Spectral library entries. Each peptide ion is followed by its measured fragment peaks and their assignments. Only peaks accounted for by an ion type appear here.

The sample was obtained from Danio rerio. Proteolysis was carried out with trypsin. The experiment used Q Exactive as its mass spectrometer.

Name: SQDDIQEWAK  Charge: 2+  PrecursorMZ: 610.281
86.097:0.64 [imm L/I]
101.071:0.13 [imm Q]
129.102:0.83 [y1-18]
130.086:0.57 [y1-17]
147.113:1.00 [y1]
198.087:0.10 [b2-18]
199.071:0.11 [b2-17]
201.123:0.13 [y2-17]
216.098:0.67 [b2]
218.150:0.23 [y2]
258.108:0.09 [int QE]
404.230:0.35 [y3]
446.154:0.10 [b4]
533.274:0.20 [y4]
557.761:0.10 [y9-18(2+)]
644.302:0.15 [y5-17]
661.328:0.29 [y5]
774.415:0.19 [y6]
889.446:0.17 [y7]
1004.467:0.58 [y8]
1115.486:0.11 [y9-17]
Confidence: very high, 99%

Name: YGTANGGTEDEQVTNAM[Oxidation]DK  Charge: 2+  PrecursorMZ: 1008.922
147.112:0.24 [y1]
221.091:0.26 [b2]
304.128:0.27 [b3-18]
322.138:0.34 [b3]
409.173:0.33 [y3]
480.213:0.38 [y4]
547.214:0.28 [b6-17]
594.259:0.64 [y5]
695.304:1.00 [y6]
730.376:0.50 [y7-64]
794.374:0.53 [y7]
922.425:0.20 [y8]
1051.459:0.23 [y9]
1166.503:0.27 [y10]
1295.544:0.21 [y11]
1453.616:0.18 [y13]
1510.630:0.33 [y14]
Confidence: very high, 99%

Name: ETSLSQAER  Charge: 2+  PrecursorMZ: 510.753
84.045:0.12 [imm E-18]
86.097:1.00 [imm L/I]
102.055:0.20 [a1]
175.118:0.26 [y1]
203.102:0.10 [a2]
213.086:0.10 [b2-18]
375.197:0.13 [y3]
503.257:0.09 [y4]
590.288:0.43 [y5]
790.404:0.16 [y7]
Confidence: very high, 99%

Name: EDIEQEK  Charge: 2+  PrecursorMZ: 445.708
84.045:0.17 [imm E-18]
84.081:0.27 [imm K-17]
86.097:1.00 [imm L/I]
101.071:0.07 [imm Q]
102.055:0.22 [a1]
129.102:0.44 [y1-18]
130.086:0.16 [y1-17]
147.112:0.49 [y1]
217.081:0.09 [a2]
227.066:0.06 [b2-18]
245.075:0.06 [b2]
258.143:0.12 [y2-18]
276.154:0.10 [y2]
386.203:0.07 [y3-18]
387.186:0.09 [y3-17]
515.243:0.14 [y4-18]
533.255:0.13 [y4]
Confidence: very high, 98%

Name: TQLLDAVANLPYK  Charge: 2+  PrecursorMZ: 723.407
101.071:0.10 [imm Q]
129.102:0.13 [y1-18]
130.086:0.07 [y1-17]
136.075:0.06 [imm Y]
147.113:0.14 [y1]
186.086:0.05 [int AN]
212.102:0.06 [b2-18]
230.113:1.00 [b2]
233.128:0.07 [int PY-28]
242.150:0.06 [int QL]
261.123:0.07 [int PY]
310.175:0.05 [y2]
343.197:0.30 [b3]
407.228:0.48 [y3]
520.314:0.09 [y4]
634.357:0.07 [y5]
705.392:0.15 [y6]
804.461:0.10 [y7]
875.495:0.11 [y8]
990.524:0.21 [y9]
1103.608:0.13 [y10]
1216.692:0.12 [y11]
Confidence: very high, 99%